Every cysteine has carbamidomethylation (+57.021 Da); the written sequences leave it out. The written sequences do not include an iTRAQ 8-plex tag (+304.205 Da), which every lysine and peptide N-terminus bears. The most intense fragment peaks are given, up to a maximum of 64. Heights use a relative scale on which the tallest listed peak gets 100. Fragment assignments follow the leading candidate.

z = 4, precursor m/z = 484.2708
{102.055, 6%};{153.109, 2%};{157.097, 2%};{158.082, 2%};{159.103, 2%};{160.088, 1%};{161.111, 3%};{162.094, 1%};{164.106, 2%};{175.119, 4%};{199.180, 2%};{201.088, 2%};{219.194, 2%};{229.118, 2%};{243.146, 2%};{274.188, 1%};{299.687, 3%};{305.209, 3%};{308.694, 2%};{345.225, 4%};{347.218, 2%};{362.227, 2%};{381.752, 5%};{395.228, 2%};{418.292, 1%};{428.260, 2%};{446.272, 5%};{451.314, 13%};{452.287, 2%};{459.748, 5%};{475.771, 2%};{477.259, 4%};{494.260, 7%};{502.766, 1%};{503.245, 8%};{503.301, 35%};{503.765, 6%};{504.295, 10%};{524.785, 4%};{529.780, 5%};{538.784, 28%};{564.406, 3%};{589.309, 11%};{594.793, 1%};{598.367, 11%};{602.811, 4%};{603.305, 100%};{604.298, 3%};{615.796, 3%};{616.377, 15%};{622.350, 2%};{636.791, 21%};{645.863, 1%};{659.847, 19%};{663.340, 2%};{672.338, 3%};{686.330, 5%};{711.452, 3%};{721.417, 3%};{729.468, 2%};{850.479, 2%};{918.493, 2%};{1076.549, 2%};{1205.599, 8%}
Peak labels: 175.119 y1; 274.188 y2; 345.225 y3; 446.272 y4; 503.301 y5; 616.377 y6; 308.694 y6^2; 729.468 y7; 395.228 b5^2; 918.493 b6; 459.748 b6^2; 1076.549 b8; 538.784 b8^2; 1205.599 b9; 603.305 b9^2; 659.847 b10^2; 428.260 y4-H2O; 243.146 y5-H2O^2; 598.367 y6-H2O; 299.687 y6-H2O^2; 711.452 y7-H2O; 494.260 b7-H2O^2; 529.780 b8-H2O^2; 594.793 b9-NH3^2; 201.088 int EA; 102.055 immonium E
Putative peptide: ARGEAESAELIGTAVR
Confidence: confident
PTMs: only the fixed ones
Chemical formula: C74[13C]7H140N25[15N]O28
Monoisotopic mass: 1933.0536 Da
Precursor error: +0.3 ppm
Matched intensity: 65%
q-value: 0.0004
Protein's organism: Phaeodactylum tricornutum
Order not fixed by the main ion series: A1-A5, S7-A8

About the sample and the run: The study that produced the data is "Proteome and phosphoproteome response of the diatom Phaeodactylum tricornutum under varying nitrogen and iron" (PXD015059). Sampled organism(s): Phaeodactylum tricornutum. Conditions of this sample: material: cells. Digest: trypsin. Acquired on LTQ Orbitrap Velos.